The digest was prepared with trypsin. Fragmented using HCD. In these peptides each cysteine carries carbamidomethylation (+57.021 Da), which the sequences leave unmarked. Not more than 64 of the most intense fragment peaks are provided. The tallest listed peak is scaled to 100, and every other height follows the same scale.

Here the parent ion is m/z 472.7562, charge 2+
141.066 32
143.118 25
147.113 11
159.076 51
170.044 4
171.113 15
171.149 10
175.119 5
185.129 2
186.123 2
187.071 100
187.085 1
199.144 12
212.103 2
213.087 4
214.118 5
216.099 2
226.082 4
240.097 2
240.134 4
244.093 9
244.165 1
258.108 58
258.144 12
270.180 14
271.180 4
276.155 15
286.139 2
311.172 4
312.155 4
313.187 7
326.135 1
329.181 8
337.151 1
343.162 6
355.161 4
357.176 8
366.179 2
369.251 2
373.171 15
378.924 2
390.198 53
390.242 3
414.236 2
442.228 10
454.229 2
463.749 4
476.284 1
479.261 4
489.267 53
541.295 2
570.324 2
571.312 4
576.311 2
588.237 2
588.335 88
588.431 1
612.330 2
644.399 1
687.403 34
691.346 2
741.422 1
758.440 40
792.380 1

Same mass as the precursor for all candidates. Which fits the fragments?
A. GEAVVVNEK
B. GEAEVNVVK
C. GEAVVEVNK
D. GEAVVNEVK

Answer: A
Matching b and y ions: 10 for A, 5 for B, 8 for C and 8 for D.

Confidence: 99%
Annotated peaks: 147.113 y_1; 276.155 y_2; 390.198 y_3; 489.267 y_4; 588.335 y_5; 687.403 y_6; 758.440 y_7; 187.071 b_2; 258.108 b_3; 357.176 b_4; 258.144 y_2-H2O; 373.171 y_3-NH3; 570.324 y_5-H2O; 571.312 y_5-NH3; 240.097 b_3-H2O; 159.076 a_2; 329.181 a_4; 463.749 p-H2O++; 143.118 internal AV-CO; 171.113 internal AV; 171.149 internal VV-CO; 186.123 internal VN-CO; 199.144 internal VV; 214.118 internal VN; 216.099 internal NE-CO; 226.082 internal NE-H2O; 244.093 internal NE; 270.180 internal AVV; 313.187 internal VVN; 343.162 internal VNE; 369.251 internal AVVV; 442.228 internal VVNE